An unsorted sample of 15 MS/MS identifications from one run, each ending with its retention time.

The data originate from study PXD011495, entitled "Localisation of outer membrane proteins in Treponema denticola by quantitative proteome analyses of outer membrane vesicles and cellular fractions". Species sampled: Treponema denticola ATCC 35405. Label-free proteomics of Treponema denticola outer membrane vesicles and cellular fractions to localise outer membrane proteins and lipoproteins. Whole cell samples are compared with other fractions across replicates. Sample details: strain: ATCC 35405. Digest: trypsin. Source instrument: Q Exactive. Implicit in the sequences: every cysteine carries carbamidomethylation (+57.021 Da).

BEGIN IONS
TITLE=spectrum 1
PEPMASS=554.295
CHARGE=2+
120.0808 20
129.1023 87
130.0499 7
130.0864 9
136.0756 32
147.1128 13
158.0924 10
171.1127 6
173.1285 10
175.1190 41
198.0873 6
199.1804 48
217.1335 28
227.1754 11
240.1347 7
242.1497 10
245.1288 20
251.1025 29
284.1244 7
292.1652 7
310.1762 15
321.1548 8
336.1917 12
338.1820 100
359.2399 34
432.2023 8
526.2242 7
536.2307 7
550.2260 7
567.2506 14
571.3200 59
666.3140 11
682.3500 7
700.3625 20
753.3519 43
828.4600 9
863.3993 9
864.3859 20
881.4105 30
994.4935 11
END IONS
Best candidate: ILQSVNDYR
Confidence: 99%
Labelled peaks: 136.0756 Imm-Y; 158.0924 y1-17; 175.1190 y1; 199.1804 a2; 227.1754 b2; 242.1497 int LQ; 321.1548 y2-17; 338.1820 y2; 432.2023 y7-18^2+; 550.2260 y4-17; 567.2506 y4; 666.3140 y5; 753.3519 y6; 863.3993 y7-18; 864.3859 y7-17; 881.4105 y7; 994.4935 y8
Elution time: 40.4 minutes

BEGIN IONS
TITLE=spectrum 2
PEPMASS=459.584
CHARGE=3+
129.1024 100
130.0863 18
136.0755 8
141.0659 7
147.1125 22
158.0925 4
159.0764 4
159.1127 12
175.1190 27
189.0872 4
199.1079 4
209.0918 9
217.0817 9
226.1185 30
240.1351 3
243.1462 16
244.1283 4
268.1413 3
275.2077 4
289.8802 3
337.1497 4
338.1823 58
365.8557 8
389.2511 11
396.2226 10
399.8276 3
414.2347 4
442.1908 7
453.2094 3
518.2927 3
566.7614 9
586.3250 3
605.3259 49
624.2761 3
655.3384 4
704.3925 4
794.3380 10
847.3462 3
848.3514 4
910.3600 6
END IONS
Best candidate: ADKVTASVSENKK
Confidence: 99%
Labelled peaks: 129.1024 y1-18; 130.0863 y1-17; 147.1125 y1; 159.0764 a2; 199.1079 b4-17^2+; 275.2077 y2; 389.2511 y3; 414.2347 b4; 518.2927 y4; 586.3250 b6; 605.3259 y5; 655.3384 b7-18; 704.3925 y6
Elution time: 19.9 minutes

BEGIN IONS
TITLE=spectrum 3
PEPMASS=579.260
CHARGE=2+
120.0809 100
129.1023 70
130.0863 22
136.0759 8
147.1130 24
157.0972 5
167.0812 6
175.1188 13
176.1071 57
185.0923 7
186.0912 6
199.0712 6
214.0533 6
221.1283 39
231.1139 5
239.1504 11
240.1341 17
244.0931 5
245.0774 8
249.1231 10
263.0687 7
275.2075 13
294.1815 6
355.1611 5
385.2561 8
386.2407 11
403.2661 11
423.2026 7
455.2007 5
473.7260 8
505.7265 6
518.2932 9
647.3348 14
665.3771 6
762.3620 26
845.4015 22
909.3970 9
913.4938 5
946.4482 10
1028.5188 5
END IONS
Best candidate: FTM[+15.9949]DEDQKK
Confidence: 99%
Labelled peaks: 120.0809 Imm-F; 129.1023 y1-18; 130.0863 y1-17; 147.1130 y1; 221.1283 a2; 231.1139 b2-18; 244.0931 int DQ; 245.0774 int DE; 249.1231 b2; 263.0687 int M[+15.9949]D; 275.2075 y2; 385.2561 y3-18; 386.2407 y3-17; 403.2661 y3; 423.2026 y7-64^2+; 455.2007 y7^2+; 473.7260 y8-64^2+; 505.7265 y8^2+; 518.2932 y4; 647.3348 y5; 762.3620 y6; 845.4015 y7-64; 909.3970 y7; 946.4482 y8-64
Elution time: 25.1 minutes

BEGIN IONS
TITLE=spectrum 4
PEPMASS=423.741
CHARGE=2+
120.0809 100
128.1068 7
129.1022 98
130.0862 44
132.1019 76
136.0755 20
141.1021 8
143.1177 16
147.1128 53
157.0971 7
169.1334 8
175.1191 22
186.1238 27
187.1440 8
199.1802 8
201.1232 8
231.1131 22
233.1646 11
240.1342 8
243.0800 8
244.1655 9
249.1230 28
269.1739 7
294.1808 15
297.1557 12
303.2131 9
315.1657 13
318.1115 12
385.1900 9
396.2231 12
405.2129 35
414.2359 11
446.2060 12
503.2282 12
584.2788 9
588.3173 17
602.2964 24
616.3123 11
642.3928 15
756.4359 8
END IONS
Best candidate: VGKEMGII
Confidence: 99%
Labelled peaks: 129.1022 a2; 132.1019 y1; 157.0971 b2; 297.1557 int GKE-18; 315.1657 int GKE; 318.1115 int EMG; 396.2231 b4-18; 414.2359 b4; 446.2060 int GKEM; 584.2788 b6-18; 602.2964 b6
Elution time: 49.7 minutes

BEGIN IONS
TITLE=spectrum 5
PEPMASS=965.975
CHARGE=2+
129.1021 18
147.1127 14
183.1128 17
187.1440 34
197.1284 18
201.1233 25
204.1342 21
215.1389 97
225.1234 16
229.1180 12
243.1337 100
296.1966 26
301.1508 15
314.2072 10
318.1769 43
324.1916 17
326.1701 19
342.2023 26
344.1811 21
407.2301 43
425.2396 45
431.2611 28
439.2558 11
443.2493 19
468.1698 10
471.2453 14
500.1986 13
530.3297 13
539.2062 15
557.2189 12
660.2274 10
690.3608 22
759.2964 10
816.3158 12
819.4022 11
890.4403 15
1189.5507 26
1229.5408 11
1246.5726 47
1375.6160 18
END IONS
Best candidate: ELVTLEGPSDAECVINGK
Confidence: 99%
Labelled peaks: 129.1021 y1-18; 147.1127 y1; 183.1128 int VT-18; 201.1233 int VT; 204.1342 y2; 215.1389 a2; 225.1234 b2-18; 243.1337 b2; 301.1508 y3-17; 314.2072 a3; 318.1769 y3; 324.1916 b3-18; 326.1701 int TLE-18; 342.2023 b3; 344.1811 int TLE; 425.2396 b4-18; 431.2611 y4; 443.2493 b4; 500.1986 int PSDAE; 530.3297 y5; 660.2274 int PSDAEC; 690.3608 y6; 819.4022 y7; 890.4403 y8; 1189.5507 y11; 1229.5408 y12-17; 1246.5726 y12; 1375.6160 y13
Elution time: 70.3 minutes

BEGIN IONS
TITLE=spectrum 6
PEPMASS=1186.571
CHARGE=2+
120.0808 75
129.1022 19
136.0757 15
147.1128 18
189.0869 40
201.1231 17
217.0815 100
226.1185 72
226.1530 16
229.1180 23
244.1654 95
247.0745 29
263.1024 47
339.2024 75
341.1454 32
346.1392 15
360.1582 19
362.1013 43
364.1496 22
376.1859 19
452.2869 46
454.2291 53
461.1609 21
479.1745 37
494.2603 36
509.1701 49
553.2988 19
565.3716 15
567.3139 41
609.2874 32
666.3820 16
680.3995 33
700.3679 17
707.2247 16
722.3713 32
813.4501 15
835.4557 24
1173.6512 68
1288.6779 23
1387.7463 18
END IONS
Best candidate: SEFDMDLFVDPQIIIDSYPK
Confidence: 99%
Labelled peaks: 120.0808 Imm-F; 129.1022 y1-18; 136.0757 Imm-Y; 147.1128 y1; 189.0869 a2; 201.1231 int DL-28; 217.0815 b2; 226.1185 int PQ; 226.1530 y2-18; 229.1180 int DL; 244.1654 y2; 247.0745 int DM; 263.1024 int FD; 339.2024 int PQI; 341.1454 int DPQ; 346.1392 b3-18; 360.1582 int MDL; 362.1013 int DMD; 364.1496 b3; 376.1859 int DLF; 452.2869 int PQII; 454.2291 int DPQI; 479.1745 b4; 494.2603 y4; 509.1701 int FDMD; 565.3716 int PQIII; 609.2874 y5; 680.3995 int PQIIID; 722.3713 y6; 835.4557 y7; 1173.6512 y10; 1288.6779 y11; 1387.7463 y12
Elution time: 82.0 minutes

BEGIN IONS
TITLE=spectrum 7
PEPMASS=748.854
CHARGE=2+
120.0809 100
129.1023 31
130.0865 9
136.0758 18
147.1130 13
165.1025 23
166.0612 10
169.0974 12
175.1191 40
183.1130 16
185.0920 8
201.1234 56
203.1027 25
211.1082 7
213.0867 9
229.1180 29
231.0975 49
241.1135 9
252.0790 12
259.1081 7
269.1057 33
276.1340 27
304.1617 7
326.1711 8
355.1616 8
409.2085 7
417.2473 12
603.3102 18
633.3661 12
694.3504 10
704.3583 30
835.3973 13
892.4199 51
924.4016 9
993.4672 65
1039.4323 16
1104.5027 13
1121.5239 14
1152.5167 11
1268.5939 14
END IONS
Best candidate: EVFQTGMTGEIER
Confidence: 99%
Labelled peaks: 120.0809 Imm-F; 175.1191 y1; 201.1234 a2; 211.1082 b2-18; 229.1180 b2; 276.1340 int FQ; 304.1617 y2; 417.2473 y3; 603.3102 y5; 704.3583 y6; 835.3973 y7; 892.4199 y8; 993.4672 y9; 1104.5027 y10-17; 1121.5239 y10; 1268.5939 y11
Elution time: 56.0 minutes

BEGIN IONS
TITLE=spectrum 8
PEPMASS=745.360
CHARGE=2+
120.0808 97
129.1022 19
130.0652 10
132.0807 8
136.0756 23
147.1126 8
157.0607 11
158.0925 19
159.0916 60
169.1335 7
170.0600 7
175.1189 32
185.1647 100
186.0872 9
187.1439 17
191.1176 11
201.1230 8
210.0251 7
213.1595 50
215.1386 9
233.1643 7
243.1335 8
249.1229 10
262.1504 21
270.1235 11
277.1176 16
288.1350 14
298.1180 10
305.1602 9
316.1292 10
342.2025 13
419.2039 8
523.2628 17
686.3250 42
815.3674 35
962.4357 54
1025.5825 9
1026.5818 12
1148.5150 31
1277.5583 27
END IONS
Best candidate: VIEWFEYSNFR
Confidence: 99%
Labelled peaks: 120.0808 Imm-F; 136.0756 Imm-Y; 158.0925 y1-17; 159.0916 Imm-W; 175.1189 y1; 185.1647 a2; 213.1595 b2; 215.1386 int IE-28; 243.1335 int IE; 249.1229 int FE-28; 277.1176 int FE; 288.1350 int EW-28; 298.1180 int EW-18; 305.1602 y2-17; 316.1292 int EW; 342.2025 b3; 419.2039 y3-17; 523.2628 y4; 686.3250 y5; 815.3674 y6; 962.4357 y7; 1148.5150 y8; 1277.5583 y9
Elution time: 76.8 minutes

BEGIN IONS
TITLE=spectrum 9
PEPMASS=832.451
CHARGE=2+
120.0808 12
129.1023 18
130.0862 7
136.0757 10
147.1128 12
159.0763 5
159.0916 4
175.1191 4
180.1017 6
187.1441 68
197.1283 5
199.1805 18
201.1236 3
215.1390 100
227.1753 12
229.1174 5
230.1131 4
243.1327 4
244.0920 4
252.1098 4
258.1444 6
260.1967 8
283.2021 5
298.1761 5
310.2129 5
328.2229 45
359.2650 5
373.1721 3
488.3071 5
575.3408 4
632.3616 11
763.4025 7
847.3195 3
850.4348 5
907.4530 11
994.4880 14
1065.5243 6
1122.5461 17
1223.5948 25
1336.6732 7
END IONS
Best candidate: TILITGASGSMGSEVLK
Confidence: 99%
Labelled peaks: 129.1023 y1-18; 130.0862 y1-17; 147.1128 y1; 159.0763 int TG; 187.1441 a2; 197.1283 b2-18; 199.1805 int IL-28; 201.1236 int EV-28; 215.1390 b2; 227.1753 int IL; 229.1174 int EV; 230.1131 int TGA; 260.1967 y2; 310.2129 b3-18; 328.2229 b3; 359.2650 y3; 373.1721 int GSEV; 488.3071 y4; 575.3408 y5; 632.3616 y6; 763.4025 y7; 850.4348 y8; 907.4530 y9; 994.4880 y10; 1065.5243 y11; 1122.5461 y12; 1223.5948 y13; 1336.6732 y14
Elution time: 69.7 minutes

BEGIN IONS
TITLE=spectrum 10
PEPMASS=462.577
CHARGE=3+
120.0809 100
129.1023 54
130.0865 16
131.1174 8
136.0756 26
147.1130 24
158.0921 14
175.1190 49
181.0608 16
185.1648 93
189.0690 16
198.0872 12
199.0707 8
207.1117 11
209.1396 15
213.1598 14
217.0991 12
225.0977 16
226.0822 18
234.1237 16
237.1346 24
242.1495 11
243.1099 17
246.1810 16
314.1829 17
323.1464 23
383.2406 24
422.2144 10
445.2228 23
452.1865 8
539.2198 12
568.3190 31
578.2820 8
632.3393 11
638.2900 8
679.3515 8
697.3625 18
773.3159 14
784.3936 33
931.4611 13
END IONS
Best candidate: VIQNFSEGQHVK
Confidence: 99%
Labelled peaks: 120.0809 Imm-F; 129.1023 y1-18; 130.0865 y1-17; 147.1130 y1; 185.1648 a2; 209.1396 int HV-28; 213.1598 b2; 237.1346 int HV; 242.1495 int IQ; 243.1099 int QN; 246.1810 y2; 323.1464 int GQH; 383.2406 y3; 422.2144 int GQHV; 452.1865 int EGQH; 568.3190 y5; 578.2820 y10-18^2+; 679.3515 y6-18; 697.3625 y6; 784.3936 y7; 931.4611 y8
Elution time: 30.4 minutes

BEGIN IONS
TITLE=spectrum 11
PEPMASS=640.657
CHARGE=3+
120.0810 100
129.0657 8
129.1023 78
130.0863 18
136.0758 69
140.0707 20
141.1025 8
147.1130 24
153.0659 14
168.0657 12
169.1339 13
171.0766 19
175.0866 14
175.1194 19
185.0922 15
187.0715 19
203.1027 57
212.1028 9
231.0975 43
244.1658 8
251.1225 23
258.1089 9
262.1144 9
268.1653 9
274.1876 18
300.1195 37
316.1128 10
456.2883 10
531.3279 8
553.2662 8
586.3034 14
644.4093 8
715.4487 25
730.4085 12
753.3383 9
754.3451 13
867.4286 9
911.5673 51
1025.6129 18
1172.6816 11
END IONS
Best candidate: TEAGEEMFNPVAIKEVR
Confidence: 99%
Labelled peaks: 120.0810 Imm-F; 129.0657 int AG; 175.1194 y1; 187.0715 int GE; 203.1027 a2; 212.1028 int NP; 231.0975 b2; 258.1089 int EAG; 268.1653 int PVA; 274.1876 y2; 316.1128 int GEE; 456.2883 y8^2+; 531.3279 y4; 644.4093 y5; 715.4487 y6; 911.5673 y8; 1025.6129 y9; 1172.6816 y10
Elution time: 62.6 minutes

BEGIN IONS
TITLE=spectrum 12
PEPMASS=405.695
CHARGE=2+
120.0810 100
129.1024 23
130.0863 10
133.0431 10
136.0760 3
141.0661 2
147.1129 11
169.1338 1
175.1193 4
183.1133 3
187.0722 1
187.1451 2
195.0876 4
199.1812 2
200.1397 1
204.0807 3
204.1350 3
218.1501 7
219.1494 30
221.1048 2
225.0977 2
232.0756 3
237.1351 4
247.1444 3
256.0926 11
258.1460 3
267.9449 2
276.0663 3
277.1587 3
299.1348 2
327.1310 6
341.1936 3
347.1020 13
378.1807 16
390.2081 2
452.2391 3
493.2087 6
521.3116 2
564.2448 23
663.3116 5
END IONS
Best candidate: FVADCAK
Confidence: 99%
Labelled peaks: 120.0810 Imm-F; 129.1024 y1-18; 130.0863 y1-17; 133.0431 Imm-C(cam); 147.1129 y1; 187.0722 int AD; 200.1397 y2-18; 204.0807 int CA-28; 218.1501 y2; 219.1494 a2; 232.0756 int CA; 247.1444 b2; 276.0663 int DC; 347.1020 int ADC; 378.1807 y3; 493.2087 y4; 564.2448 y5; 663.3116 y6
Elution time: 24.5 minutes

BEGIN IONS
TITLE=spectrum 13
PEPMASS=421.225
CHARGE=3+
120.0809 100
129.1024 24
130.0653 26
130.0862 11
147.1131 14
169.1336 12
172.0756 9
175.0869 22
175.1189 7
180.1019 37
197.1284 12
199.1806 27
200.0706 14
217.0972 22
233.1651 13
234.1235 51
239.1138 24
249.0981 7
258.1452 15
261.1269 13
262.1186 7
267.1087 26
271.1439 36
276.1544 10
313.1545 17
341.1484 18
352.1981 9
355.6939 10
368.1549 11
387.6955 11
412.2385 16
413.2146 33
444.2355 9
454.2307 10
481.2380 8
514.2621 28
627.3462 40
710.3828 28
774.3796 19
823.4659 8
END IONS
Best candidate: NFLLM[+15.9949]LTHEK
Confidence: 99%
Labelled peaks: 120.0809 Imm-F; 129.1024 y1-18; 130.0862 y1-17; 147.1131 y1; 234.1235 a2; 239.1138 int TH; 249.0981 int HE-18; 258.1452 y2-18; 261.1269 int LM[+15.9949]; 262.1186 b2; 267.1087 int HE; 276.1544 y2; 352.1981 int LTH; 355.6939 y6-64^2+; 368.1549 int THE; 387.6955 y6^2+; 412.2385 y7-64^2+; 413.2146 y3; 444.2355 y7^2+; 481.2380 int LTHE; 514.2621 y4; 627.3462 y5; 710.3828 y6-64; 774.3796 y6; 823.4659 y7-64
Elution time: 62.6 minutes

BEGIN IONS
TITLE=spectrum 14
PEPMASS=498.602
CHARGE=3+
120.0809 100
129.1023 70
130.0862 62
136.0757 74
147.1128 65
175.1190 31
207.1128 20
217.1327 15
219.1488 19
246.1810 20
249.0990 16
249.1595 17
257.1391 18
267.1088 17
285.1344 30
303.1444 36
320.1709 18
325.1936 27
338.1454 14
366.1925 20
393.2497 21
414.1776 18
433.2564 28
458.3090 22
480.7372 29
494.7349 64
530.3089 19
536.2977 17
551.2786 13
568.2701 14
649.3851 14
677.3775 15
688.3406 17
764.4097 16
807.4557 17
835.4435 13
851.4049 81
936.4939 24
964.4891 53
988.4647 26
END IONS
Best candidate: LYRPFSAEHFVK
Confidence: 99%
Labelled peaks: 120.0809 Imm-F; 129.1023 y1-18; 130.0862 y1-17; 136.0757 Imm-Y; 147.1128 y1; 217.1327 b3^2+; 246.1810 y2; 249.0990 int EH-18; 249.1595 a2; 257.1391 int HF-28; 267.1088 int EH; 285.1344 int HF; 320.1709 int YR; 338.1454 int AEH; 393.2497 y3; 414.1776 int EHF; 433.2564 b3; 530.3089 b4; 551.2786 b9^2+; 649.3851 a5; 677.3775 b5; 764.4097 b6; 807.4557 a7; 835.4435 b7; 936.4939 a8; 964.4891 b8
Elution time: 50.2 minutes

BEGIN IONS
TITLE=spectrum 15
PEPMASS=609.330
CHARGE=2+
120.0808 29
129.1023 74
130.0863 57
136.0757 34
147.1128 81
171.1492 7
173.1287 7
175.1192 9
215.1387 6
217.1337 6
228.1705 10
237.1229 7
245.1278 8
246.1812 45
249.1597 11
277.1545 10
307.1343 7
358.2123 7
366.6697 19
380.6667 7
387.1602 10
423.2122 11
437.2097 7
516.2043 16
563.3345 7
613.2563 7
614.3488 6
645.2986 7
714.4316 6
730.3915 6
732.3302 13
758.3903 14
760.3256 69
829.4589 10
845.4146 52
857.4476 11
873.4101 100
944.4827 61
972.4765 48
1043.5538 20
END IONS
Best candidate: DDREPFLVVK
Confidence: 99%
Labelled peaks: 120.0808 Imm-F; 129.1023 y1-18; 130.0863 y1-17; 147.1128 y1; 217.1337 int PF-28; 228.1705 y2-18; 245.1278 int PF; 246.1812 y2; 307.1343 b5^2+; 358.2123 int PFL; 380.6667 b6^2+; 387.1602 b3; 437.2097 b7^2+; 516.2043 b4; 613.2563 b5; 732.3302 a6; 760.3256 b6; 845.4146 a7; 873.4101 b7; 944.4827 a8; 972.4765 b8
Elution time: 55.9 minutes